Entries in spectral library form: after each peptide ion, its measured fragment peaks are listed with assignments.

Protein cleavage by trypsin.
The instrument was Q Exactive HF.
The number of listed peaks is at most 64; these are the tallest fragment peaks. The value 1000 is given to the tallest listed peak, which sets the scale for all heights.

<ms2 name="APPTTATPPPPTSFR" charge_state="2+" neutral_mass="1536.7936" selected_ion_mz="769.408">
<mz>120.081 126.055 129.102 136.076 141.102 145.097 147.113 155.081 169.097 171.113 173.092 175.119 181.096 183.113 183.150 185.092 185.165 187.108 195.113 199.108 201.123 212.103 213.159 226.118 229.117 244.130 255.146 266.151 278.150 282.145 296.160 328.188 353.179 379.199 424.222 431.236 440.251 450.238 454.229 468.246 471.269 529.277 551.283 569.291 604.312 640.324 657.330 687.351 704.366 771.400 784.388 801.424 881.448 898.477 984.430 998.491 999.513 1070.557 1079.527 1080.508 1171.603 1272.644 1369.700 1371.697</mz>
<RelativeIntensity>114 54 486 160 408 170 56 87 324 66 101 187 66 72 57 91 164 60 84 104 148 90 73 116 58 63 58 61 80 57 109 152 71 64 69 77 73 93 58 125 113 60 137 75 55 60 380 60 88 64 67 189 107 1000 150 102 315 163 84 57 93 64 273 61</RelativeIntensity>
<label>"Imm-F" "" "" "" "a2" "internal TA-CO" "" "internal TA-H2O" "b2" "internal PT-CO" "internal TA" "y1" "internal PT-H2O" "" "" "" "" "" "internal PP" "internal PT" "" "" "" "" "" "" "" "b3" "internal PPT-H2O" "" "internal PPT" "" "" "" "" "" "a5" "b5-H2O" "" "b5" "" "" "" "internal PPTTAT" "" "b7" "" "y6-NH3" "y6" "" "y7-NH3" "y7" "y8-NH3" "y8" "" "" "y9" "y10" "" "" "y11" "y12" "y13" ""</label>
</ms2>
Confidence: 99%

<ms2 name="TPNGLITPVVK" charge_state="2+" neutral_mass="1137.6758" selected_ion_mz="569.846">
<mz>120.081 129.102 130.050 130.065 130.086 136.075 141.103 143.118 145.062 147.113 156.077 156.090 157.134 158.093 159.077 159.091 167.082 169.097 169.133 171.113 172.072 173.092 173.129 175.119 183.149 185.092 185.129 187.144 188.071 197.129 199.108 199.179 200.140 201.124 212.103 213.087 215.138 218.500 221.129 223.132 226.118 226.155 228.134 240.135 246.181 268.166 269.126 284.129 285.156 286.141 292.165 319.198 337.187 365.183 376.148 442.303 469.258 491.198 523.212 537.197 543.350 656.438 729.377 940.582</mz>
<RelativeIntensity>453 1000 65 58 215 439 106 137 56 186 996 69 84 53 77 59 61 105 94 194 66 85 155 189 197 109 112 63 67 168 112 78 76 124 89 55 76 97 102 65 89 79 56 84 134 55 78 56 78 61 99 62 90 54 132 250 81 70 58 390 115 118 55 85</RelativeIntensity>
<label>"" "y1-H2O" "" "" "y1-NH3" "" "" "" "" "y1" "" "" "" "" "" "" "" "" "" "a2" "" "" "" "" "" "" "" "" "" "" "b2" "" "" "" "" "" "" "" "" "" "" "" "" "" "y2" "" "" "" "a3" "" "" "" "" "" "" "y4" "" "" "" "" "y5" "y6" "" "y9"</label>
</ms2>
Confidence: 99%